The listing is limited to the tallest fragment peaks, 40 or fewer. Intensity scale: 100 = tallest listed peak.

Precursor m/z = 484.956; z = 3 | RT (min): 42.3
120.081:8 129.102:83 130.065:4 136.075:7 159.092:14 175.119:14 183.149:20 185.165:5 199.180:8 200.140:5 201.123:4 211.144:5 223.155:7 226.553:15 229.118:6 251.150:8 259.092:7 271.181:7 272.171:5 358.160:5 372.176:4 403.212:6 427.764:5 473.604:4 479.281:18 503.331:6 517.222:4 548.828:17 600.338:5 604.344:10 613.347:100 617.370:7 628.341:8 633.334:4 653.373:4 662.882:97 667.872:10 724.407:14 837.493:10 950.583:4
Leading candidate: KVEEIIAERLPR (confident, 99%)
Modifications: none
Formula: C64H113N19O19
Calculated mass: 1451.8460 Da
Intensity explained: 59%
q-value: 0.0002
From protein: ABC-type dipeptide/oligopeptide/nickel transport system, permease component (Ferpe_1461, H9UDD7)
Residues: 164-175
Taxon: Fervidobacterium pennivorans
Observed mass: 1451.846 Da
Labelled peaks: {"175.119": "y1+", "201.123": "VE-CO internal", "211.144": "b2-NH3+", "229.118": "VE internal", "259.092": "EE internal", "271.181": "y4++", "272.171": "y2+", "358.160": "VEE internal", "372.176": "EEI internal", "427.764": "y7++", "479.281": "precursor-NH3+++", "548.828": "y9++", "604.344": "y10-H2O++", "613.347": "y10++", "653.373": "y5-NH3+", "662.882": "y11++", "724.407": "y6-NH3+", "837.493": "y7-NH3+", "950.583": "y8-NH3+"}

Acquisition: The material is from Fervidobacterium pennivorans DSM 9078. Recorded for this sample: strain: DSM 9078; genome: CP003260. The sample was digested using trypsin. Analysis was carried out on Orbitrap Exploris 480.